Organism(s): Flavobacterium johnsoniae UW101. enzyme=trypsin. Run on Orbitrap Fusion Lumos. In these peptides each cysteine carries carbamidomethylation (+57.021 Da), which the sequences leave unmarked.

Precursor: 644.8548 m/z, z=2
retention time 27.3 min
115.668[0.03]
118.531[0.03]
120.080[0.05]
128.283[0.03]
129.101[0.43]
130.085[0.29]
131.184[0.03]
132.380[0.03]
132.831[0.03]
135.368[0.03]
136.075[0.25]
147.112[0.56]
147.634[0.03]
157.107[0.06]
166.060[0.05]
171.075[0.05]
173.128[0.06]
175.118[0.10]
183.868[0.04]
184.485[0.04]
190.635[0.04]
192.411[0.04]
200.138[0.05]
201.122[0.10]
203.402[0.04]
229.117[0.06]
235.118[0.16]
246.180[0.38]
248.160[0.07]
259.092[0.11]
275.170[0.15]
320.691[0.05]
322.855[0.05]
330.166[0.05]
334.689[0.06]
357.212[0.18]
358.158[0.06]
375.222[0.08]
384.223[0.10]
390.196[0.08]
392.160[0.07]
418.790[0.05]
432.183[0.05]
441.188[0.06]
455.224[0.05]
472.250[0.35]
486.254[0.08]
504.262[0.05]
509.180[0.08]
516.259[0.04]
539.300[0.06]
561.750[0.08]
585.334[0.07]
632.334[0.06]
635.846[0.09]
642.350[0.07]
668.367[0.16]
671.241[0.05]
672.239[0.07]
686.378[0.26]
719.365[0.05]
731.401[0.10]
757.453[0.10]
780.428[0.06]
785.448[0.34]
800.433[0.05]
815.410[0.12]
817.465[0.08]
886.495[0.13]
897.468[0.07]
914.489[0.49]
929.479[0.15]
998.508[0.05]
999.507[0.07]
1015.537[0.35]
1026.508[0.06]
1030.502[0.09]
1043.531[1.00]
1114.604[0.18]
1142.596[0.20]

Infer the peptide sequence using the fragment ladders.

The neutral mass of the precursor (m/z 644.8548, 2+) is 1287.695 Da.

y series from the C-terminal end, starting value H2O + H+ (19.018):
y1 147.112: +128.094 = K
y2 246.180: +99.068 = V
y3 375.222: +129.042 = E
y4 504.262: +129.040 = E
y? 817.465: +313.203 = an unassigned stretch
From the final y ion to the whole peptide (MH+): 471.24 = an unassigned stretch

b ladder as read from the N-terminus, with a proton (1.007) as the base:
b? 472.250: +471.243 = an unassigned stretch
b? 585.334: +113.084 = L/I
b? 686.378: +101.044 = T
b? 785.448: +99.070 = V
b? 914.489: +129.041 = E
b? 1043.531: +129.042 = E
b? 1142.596: +99.065 = V
Last b -> MH+ - H2O (whole peptide): 128.10 = K

Together the steps give [471.243 Da]LTVEEVK, with each open stretch written as its mass. L stands for leucine or isoleucine, which have the same mass.

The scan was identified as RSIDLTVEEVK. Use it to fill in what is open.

471.243 = RSID (calculated 471.244)
Whole peptide: calculated 1287.703 Da, measured 1287.695.

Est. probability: 99%
Identified fragments: 129.101 y1-H2O | 130.085 y1-NH3 | 147.112 y1 | 173.128 internal SI-CO | 201.122 internal SI | 229.117 internal ID | 246.180 y2 | 259.092 internal EE | 330.166 internal DLT | 334.689 b6-H2O(2+) | 357.212 y3-H2O | 358.158 internal VEE | 375.222 y3 | 384.223 b7-H2O(2+) | 455.224 b4-NH3 | 472.250 b4 | 486.254 y4-H2O | 504.262 y4 | 585.334 b5 | 635.846 parent-H2O(2+) | 668.367 b6-H2O | 686.378 b6 | 757.453 a7 | 785.448 b7 | 800.433 y7-NH3 | 817.465 y7 | 886.495 a8 | 897.468 b8-NH3 | 914.489 b8 | 1015.537 a9 | 1026.508 b9-NH3 | 1043.531 b9 | 1114.604 y10-H2O | 1142.596 b10